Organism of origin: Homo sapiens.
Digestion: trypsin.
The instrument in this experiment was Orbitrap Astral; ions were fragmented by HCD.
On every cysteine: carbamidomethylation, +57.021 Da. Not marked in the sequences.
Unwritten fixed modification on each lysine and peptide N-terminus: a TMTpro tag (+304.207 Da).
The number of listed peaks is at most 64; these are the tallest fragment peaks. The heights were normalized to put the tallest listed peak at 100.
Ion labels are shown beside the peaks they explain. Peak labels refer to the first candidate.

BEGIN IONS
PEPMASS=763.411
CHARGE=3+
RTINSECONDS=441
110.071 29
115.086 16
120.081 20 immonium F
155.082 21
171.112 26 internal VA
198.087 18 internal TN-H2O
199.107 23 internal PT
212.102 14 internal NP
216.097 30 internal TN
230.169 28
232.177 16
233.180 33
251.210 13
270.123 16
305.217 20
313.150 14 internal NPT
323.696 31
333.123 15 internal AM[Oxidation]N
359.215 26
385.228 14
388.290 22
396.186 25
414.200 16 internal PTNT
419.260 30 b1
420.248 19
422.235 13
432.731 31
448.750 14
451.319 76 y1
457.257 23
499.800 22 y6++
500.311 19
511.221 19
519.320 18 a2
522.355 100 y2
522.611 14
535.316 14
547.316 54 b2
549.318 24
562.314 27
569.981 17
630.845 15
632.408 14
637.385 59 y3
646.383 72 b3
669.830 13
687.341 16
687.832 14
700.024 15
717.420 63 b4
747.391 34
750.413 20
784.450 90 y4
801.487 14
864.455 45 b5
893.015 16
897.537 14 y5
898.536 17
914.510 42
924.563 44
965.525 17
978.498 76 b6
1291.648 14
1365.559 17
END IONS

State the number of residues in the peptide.
15 amino acid residues.

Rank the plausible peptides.
#1 NQVAM[Oxidation]NPTNTIFDAK: 0.99

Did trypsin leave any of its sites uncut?
It has none.